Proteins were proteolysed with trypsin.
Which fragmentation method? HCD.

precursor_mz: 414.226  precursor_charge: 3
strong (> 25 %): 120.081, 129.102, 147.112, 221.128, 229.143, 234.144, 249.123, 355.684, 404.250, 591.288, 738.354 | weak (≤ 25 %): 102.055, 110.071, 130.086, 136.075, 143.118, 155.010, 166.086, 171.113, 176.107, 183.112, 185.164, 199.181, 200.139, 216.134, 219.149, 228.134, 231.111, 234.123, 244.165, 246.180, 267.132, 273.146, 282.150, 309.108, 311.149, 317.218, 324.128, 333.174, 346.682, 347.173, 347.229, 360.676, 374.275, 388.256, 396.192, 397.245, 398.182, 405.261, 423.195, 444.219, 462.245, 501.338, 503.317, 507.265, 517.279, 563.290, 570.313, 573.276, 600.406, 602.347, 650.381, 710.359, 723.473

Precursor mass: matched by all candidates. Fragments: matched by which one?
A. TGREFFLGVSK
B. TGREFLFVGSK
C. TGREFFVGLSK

Answer: C (TGREFFVGLSK).

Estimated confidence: 99%
Ions assigned: immonium E = 102.055 | immonium F = 120.081 | y1-H2O = 129.102 | y1-NH3 = 130.086 | y1 = 147.112 | y2-H2O = 216.134 | y2 = 234.144 | y3 = 347.229 | b6-H2O²⁺ = 360.676 | y4 = 404.250 | b4 = 444.219 | y5 = 503.317 | a5 = 563.290 | y10²⁺ = 570.313 | b5-H2O = 573.276 | b5 = 591.288 | y6 = 650.381 | a6 = 710.359 | b6 = 738.354